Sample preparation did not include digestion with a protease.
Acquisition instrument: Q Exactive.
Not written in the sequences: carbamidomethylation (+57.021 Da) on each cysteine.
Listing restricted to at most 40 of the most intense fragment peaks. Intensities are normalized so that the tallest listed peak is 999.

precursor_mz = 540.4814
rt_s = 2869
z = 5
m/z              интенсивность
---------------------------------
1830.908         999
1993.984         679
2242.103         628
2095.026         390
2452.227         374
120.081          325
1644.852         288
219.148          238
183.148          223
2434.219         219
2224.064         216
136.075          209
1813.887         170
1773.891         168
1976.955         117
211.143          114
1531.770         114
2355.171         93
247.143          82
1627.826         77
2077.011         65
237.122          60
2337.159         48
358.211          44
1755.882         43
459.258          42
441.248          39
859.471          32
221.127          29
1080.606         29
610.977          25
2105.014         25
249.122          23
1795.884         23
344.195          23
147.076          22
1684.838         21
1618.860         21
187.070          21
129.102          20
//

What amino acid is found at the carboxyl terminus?
Glutamine (Q)

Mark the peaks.
y1 at 147.076, y7 at 859.471, y12 at 1531.770, y13 at 1644.852, y14 at 1773.891, y15 at 1830.908, y15³⁺ at 610.977, y16 at 1993.984, y17 at 2095.026, y18 at 2242.103, y19 at 2355.171, y20 at 2452.227, b2 at 247.143, b3 at 344.195, y2-NH3 at 187.070, y13-NH3 at 1627.826, y14-H2O at 1755.882, y15-NH3 at 1813.887, y16-NH3 at 1976.955, y17-H2O at 2077.011, y18-H2O at 2224.064, y19-H2O at 2337.159, y20-H2O at 2434.219, a2 at 219.148, internal PI-CO at 183.148, internal PI at 211.143, internal FT-CO at 221.127, internal FT at 249.122, internal PIF at 358.211, internal PIFT at 459.258, immonium F at 120.081, immonium Y at 136.075

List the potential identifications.
FVPIFTYGELQRMQEKERNKGQ - 99%